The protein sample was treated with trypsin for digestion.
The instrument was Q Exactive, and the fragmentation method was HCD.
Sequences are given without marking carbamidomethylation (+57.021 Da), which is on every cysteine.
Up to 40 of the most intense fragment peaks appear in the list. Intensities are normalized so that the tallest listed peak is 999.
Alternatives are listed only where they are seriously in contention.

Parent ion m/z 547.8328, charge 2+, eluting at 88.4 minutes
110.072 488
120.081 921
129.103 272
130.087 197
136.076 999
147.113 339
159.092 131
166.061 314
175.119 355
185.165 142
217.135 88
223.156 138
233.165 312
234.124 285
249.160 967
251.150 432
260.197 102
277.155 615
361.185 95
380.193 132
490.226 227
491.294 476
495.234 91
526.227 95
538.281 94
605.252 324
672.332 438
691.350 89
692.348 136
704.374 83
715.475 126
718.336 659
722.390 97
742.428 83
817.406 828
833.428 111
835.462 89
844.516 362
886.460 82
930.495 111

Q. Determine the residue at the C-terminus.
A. Lysine, written K.

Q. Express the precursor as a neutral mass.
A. Result 1093.651 Da; calc: (m/z − 1.00728) × 2.

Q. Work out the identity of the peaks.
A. {"y1 +K": 147.11, "y2 +I": 260.20, "y6": 715.48, "y7 +E": 844.52, "y8²⁺ +H": 491.29, "b2 +LH": 251.15, "b3 +E": 380.19, "b6 +LQT": 722.39, "b7 +L": 835.46, "y1-H2O": 129.10, "y1-NH3": 130.09, "b6-H2O": 704.37, "a2": 223.16, "Imm-H": 110.07}

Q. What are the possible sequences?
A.
- LHELQTLIK - 95%

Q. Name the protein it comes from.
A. Carbohydrate deacetylase (YDJC, A0A8V0ZX16, Gallus gallus), residues 278 to 286.

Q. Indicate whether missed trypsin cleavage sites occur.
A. It has none.

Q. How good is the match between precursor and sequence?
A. Error in ppm: +1.4 (calculated m/z 547.8320).

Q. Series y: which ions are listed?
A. y1, y2, y6, y7 and y8.